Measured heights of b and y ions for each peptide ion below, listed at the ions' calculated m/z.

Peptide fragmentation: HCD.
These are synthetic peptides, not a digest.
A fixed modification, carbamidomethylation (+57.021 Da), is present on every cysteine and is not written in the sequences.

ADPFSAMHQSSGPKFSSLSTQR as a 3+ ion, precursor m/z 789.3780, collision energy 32
175.119	401	y1+
187.071	198	b2+
246.132	101	y4++
284.124	138	b3+
491.257	196	y4+
518.225	77	b5+
575.814	86	y10++
580.245	151	b11++
604.325	167	y11++
691.357	248	y13++
691.373	248	y6+
720.302	91	b7+
721.330	159	b14++
755.386	191	y14++
778.405	504	y7+
823.916	528	y15++
889.436	400	y16++
924.955	241	y17++
925.474	999	y8+
968.471	486	y18++
1042.005	165	y19++
1207.643	112	y11+
1381.707	200	y13+

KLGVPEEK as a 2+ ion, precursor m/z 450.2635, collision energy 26
147.113	159	y1+
242.186	101	b2+
276.155	340	y2+
299.208	14	b3+
386.216	4	y7++
398.276	153	b4+
405.198	16	y3+
495.329	5	b5+
502.251	782	y4+
601.319	44	y5+
624.372	276	b6+
658.341	999	y6+
753.414	142	b7+
771.425	833	y7+

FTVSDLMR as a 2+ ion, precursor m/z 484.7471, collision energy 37
175.119	331	y1+
249.123	210	b2+
306.159	76	y2+
419.243	690	y3+
534.270	187	y4+
621.302	976	y5+
720.371	999	y6+
821.419	397	y7+

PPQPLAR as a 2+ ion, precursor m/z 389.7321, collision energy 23
175.119	59	y1+
195.113	49	b2+
246.156	42	y2+
292.679	25	y5++
323.171	82	b3+
341.206	999	y6++
359.240	12	y3+
456.293	334	y4+
533.308	12	b5+
584.352	116	y5+
604.345	32	b6+
681.404	328	y6+

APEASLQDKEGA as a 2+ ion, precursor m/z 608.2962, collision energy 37
147.076	162	y2+
169.097	643	b2+
298.140	999	b3+
369.177	179	b4+
404.214	367	y4+
456.209	60	b5+
519.241	448	y5+
563.772	55	b11++
572.778	266	y11++
647.299	192	y6+
760.384	184	y7+
812.378	63	b8+
847.416	302	y8+
918.453	419	y9+
1047.495	254	y10+